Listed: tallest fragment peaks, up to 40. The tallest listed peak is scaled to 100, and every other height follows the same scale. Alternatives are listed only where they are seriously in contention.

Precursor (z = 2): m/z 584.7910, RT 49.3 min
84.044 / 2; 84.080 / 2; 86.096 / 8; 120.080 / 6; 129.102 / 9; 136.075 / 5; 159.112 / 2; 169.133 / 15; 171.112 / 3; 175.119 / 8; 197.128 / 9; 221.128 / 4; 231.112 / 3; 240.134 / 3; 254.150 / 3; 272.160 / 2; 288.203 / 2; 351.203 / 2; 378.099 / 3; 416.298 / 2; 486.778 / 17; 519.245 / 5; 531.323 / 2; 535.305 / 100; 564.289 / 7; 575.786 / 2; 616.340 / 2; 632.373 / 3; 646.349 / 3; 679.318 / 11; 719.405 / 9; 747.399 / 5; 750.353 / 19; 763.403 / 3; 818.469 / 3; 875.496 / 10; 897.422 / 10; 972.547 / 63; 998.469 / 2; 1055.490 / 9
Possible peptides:
1. IGTFADNQFR (high)
Chemical formula: C52H77N15O16
Error: +0.2 ppm
Share of listed intensity explained: 26%
Bond coverage: 7 of 9
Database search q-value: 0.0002
Stretches of unproven order: N7-F9
Fragment assignments: y1 175.12, y4 564.29, y5 679.32, y6 750.35, y7 897.42, y8 998.47, y9 1055.49, b2 171.11, b3 272.16, y9-H2O^2 519.25, b3-H2O 254.15, parent-H2O^2 575.79, imm. Q-NH3 84.04, imm. L/I 86.10, imm. F 120.08
Likely also present: VPPGVSSGSILR (2+), giving b2 197.13, y2 288.20, b4 351.20, y6 632.37, y7 719.41, y8 818.47, y9 875.50, y10 972.55

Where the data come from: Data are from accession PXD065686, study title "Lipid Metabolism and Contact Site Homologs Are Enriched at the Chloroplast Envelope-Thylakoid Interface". Sample: Lathyrus oleraceus. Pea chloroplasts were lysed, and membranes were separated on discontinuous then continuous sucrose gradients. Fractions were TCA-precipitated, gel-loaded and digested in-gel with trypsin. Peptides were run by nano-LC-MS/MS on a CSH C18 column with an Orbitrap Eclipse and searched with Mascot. Proteolysis: trypsin. MS used: Orbitrap Eclipse.